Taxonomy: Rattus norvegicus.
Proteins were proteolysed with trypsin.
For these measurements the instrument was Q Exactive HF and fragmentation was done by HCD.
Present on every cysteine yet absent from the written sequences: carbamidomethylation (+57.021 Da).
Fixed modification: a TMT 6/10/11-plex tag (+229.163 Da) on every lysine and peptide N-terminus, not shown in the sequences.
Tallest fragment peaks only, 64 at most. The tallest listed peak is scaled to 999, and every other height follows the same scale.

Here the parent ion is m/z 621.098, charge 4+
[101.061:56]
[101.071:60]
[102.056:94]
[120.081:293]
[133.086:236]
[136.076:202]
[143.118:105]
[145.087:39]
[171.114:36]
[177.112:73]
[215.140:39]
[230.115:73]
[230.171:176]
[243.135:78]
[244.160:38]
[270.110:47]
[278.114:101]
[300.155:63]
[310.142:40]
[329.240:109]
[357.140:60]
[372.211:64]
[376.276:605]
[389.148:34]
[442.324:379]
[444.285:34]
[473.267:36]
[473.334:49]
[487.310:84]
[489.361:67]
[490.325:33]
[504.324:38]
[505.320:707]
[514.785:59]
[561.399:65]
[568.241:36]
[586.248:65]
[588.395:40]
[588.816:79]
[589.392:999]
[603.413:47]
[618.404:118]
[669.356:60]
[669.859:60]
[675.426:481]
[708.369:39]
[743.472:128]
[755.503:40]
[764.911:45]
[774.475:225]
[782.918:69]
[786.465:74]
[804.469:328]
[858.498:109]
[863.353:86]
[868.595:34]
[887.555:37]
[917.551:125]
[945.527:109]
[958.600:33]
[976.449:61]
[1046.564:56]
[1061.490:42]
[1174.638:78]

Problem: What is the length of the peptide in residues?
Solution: A total of 18 residues.

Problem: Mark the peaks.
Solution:
* 376.28 = y1+ +K
* 505.32 = y2+ +E
* 618.40 = y3+ +L
* 675.43 = y4+ +G
* 804.47 = y5+ +E
* 917.55 = y6+ +L
* 329.24 = b1+ +V
* 442.32 = b2+ +L
* 589.39 = b3+ +F
* 743.47 = b5+ +PG
* 858.50 = b6+ +N[Deamidated]
* 945.53 = b7+ +S
* 1174.64 = b9+ +TQ
* 487.31 = y2-H2O+
* 244.16 = y2-H2O++
* 786.47 = y5-H2O+
* 561.40 = a3+
* 143.12 = int. GL-CO
* 171.11 = int. GL
* 215.14 = int. LE-CO
* 230.12 = int. TQ
* 243.14 = int. LE
* 270.11 = int. PGN[Deamidated]
* 278.11 = int. YN
* 300.16 = int. LEG
* 357.14 = int. PGN[Deamidated]S
* 586.25 = int. PGN[Deamidated]STQ
* 101.07 = imm. Q
* 102.06 = imm. E
* 120.08 = imm. F
* 136.08 = imm. Y
* 230.17 = intact tag

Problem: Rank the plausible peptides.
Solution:
  VLFPGN[Deamidated]STQYNILEGLEK [confident]

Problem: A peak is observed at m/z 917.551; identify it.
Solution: At m/z 917.551 the ion is y6+, which denotes the last 6 residues (LEGLEK), charge 1+.